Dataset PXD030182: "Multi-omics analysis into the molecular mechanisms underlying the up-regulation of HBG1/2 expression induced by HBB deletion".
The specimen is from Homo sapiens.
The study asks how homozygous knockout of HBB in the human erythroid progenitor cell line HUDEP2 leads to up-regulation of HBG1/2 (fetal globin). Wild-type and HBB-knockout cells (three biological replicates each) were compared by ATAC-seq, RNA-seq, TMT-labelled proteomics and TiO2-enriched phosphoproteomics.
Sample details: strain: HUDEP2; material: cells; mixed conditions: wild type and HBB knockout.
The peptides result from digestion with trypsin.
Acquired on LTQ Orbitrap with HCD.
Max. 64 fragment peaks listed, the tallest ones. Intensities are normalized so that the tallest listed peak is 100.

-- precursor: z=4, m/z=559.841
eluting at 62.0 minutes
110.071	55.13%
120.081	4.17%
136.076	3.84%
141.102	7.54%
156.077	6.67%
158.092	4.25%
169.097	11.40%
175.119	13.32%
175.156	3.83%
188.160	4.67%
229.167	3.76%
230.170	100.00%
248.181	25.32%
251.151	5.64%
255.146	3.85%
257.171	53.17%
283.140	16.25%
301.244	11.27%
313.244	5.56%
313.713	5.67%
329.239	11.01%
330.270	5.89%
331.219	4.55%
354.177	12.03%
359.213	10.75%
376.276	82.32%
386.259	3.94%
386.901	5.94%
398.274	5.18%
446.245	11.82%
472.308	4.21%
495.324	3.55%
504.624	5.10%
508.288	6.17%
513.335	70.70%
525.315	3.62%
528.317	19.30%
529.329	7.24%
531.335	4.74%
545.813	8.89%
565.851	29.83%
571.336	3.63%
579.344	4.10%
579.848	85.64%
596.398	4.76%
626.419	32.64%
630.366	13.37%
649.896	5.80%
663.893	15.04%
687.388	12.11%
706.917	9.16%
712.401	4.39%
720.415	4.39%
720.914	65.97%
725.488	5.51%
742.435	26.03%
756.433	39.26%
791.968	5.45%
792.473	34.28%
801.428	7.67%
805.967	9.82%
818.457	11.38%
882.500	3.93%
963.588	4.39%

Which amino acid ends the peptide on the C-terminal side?
It is lysine (K).

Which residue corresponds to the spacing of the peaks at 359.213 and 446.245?
The gap is 87.032, which matches serine (S), residue mass 87.032.

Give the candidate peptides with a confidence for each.
[TMT6plex]-ESLAGNK[TMT6plex]PANAVLHK[TMT6plex]
Confidence: 99%

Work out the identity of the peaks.
m/z 110.07: immonium H
m/z 141.10: internal PA-CO
m/z 169.10: internal PA
m/z 230.17: tag ion
m/z 251.15: internal LH
m/z 257.17: y2++
m/z 283.14: internal PAN
m/z 313.71: y3++
m/z 331.22: a1
m/z 354.18: internal PANA
m/z 359.21: b1
m/z 376.28: y1
m/z 446.25: b2
m/z 472.31: internal NK[TMT6plex]
m/z 495.32: y2-H2O
m/z 513.34: y2
m/z 529.33: internal GNK[TMT6plex]
m/z 531.34: a3
m/z 571.34: b7-NH3++
m/z 579.85: b7++
m/z 626.42: y3
m/z 630.37: b4
m/z 663.89: b9++
m/z 687.39: b5
m/z 712.40: b10-NH3++
m/z 720.91: b10++
m/z 725.49: y4
m/z 756.43: b11++
m/z 801.43: b6
m/z 805.97: b12++

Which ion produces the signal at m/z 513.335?
At m/z 513.335: y2, corresponding to the last 2 residues (HK), charge 1+.

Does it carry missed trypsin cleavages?
None were missed.

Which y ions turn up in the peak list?
y1, y2, y3 and y4.